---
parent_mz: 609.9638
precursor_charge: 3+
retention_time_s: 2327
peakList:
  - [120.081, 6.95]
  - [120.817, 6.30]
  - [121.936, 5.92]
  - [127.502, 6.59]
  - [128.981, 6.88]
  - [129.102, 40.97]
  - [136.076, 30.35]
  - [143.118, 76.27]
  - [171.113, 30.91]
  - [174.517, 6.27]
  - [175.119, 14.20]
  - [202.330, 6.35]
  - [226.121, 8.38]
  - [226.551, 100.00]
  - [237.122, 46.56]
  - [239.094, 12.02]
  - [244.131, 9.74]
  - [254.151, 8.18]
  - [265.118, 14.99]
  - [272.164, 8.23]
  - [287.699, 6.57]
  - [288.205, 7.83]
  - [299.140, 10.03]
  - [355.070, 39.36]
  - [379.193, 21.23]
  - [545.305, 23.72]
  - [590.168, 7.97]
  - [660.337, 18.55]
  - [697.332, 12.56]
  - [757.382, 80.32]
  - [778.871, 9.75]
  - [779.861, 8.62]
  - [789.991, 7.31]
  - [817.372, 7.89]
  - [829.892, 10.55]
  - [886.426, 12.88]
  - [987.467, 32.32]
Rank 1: GLTYYDKTEPDEQLR
ID confidence: 0.99
Calculated monoisotopic mass: 1826.8687 Da
Precursor error: +0.5 ppm
Cleavages seen: 10 of 14
Measured neutral mass: 1826.870 Da
Marked peaks: 175.119 -> y1; 288.205 -> y2; 545.305 -> y4; 660.337 -> y5; 757.382 -> y6; 379.193 -> y6²⁺; 886.426 -> y7; 987.467 -> y8; 697.332 -> y11²⁺; 778.871 -> y12²⁺; 171.113 -> b2; 272.164 -> b3; 254.151 -> b3-H2O; 143.118 -> a2; 237.122 -> int. TY-CO; 244.131 -> int. DK; 265.118 -> int. TY; 136.076 -> immonium Y

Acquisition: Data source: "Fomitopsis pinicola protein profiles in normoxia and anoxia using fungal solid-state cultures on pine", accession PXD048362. The sample was sourced from Fomitopsis pinicola. Proteins were cut into peptides with trypsin. The instrument was Orbitrap Exploris 480.